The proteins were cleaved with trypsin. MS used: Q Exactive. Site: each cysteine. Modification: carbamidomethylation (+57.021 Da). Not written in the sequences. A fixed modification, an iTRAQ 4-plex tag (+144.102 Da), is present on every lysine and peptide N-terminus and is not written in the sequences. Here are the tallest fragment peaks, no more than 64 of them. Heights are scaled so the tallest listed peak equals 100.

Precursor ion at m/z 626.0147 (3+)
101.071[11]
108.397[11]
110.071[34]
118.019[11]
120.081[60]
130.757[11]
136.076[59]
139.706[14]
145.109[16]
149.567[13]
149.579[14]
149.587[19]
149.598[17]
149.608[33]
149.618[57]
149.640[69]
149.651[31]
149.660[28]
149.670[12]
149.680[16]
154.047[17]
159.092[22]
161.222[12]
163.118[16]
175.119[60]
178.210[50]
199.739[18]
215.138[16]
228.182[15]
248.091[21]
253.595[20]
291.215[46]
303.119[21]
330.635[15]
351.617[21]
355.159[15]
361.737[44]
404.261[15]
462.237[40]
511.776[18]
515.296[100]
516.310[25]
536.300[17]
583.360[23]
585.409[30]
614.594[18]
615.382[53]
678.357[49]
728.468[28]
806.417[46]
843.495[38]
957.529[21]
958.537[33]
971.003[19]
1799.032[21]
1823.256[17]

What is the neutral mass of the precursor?
M = (m/z − 1.00728) × 3 = 1875.022 Da.

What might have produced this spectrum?
- ELQYQLNDIVELVR - confident, 99%

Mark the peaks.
[(175.119, "y1+"), (516.310, "y4+"), (615.382, "y5+"), (728.468, "y6+"), (843.495, "y7+"), (957.529, "y8+"), (515.296, "b3+"), (678.357, "b4+"), (806.417, "b5+"), (101.071, "immonium Q"), (136.076, "immonium Y"), (145.109, "cleaved tag")]